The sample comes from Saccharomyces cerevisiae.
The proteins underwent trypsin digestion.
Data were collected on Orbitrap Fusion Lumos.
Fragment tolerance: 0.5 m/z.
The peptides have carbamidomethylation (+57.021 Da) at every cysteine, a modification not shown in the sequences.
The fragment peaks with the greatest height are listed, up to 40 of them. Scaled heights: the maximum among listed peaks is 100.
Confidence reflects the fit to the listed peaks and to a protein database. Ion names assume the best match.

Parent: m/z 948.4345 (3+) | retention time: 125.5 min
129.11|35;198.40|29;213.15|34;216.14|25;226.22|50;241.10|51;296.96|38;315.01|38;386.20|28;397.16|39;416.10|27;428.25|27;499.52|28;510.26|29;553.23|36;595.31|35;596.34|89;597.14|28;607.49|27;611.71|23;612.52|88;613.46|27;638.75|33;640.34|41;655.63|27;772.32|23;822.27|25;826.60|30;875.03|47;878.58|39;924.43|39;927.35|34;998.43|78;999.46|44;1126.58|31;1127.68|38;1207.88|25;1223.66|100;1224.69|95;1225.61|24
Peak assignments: 241.10 -> b2-H3PO4; 416.10 -> y3; 499.52 -> b9-H3PO4++; 553.23 -> y4; 612.52 -> y10++; 640.34 -> y5; 655.63 -> y17+++; 826.60 -> y14++ or y6; 875.03 -> y15++; 927.35 -> y7; 998.43 -> y8; 999.46 -> y8 isotope; 1126.58 -> y9; 1223.66 -> y10; 1224.69 -> y10 isotope
Call: (ac)-S(ph)ES(ph)SISSSKPSVELPQATWSHLQR (0.10); (ac)-S(ph)ESSIS(ph)SSKPSVELPQATWSHLQR (0.10); (ac)-SESS(ph)IS(ph)SSKPSVELPQATWSHLQR (0.10); (ac)-S(ph)ESS(ph)ISSSKPSVELPQATWSHLQR (0.05)
Positional isomers that this scan does not fully resolve.
Neutral mass: 2842.282 Da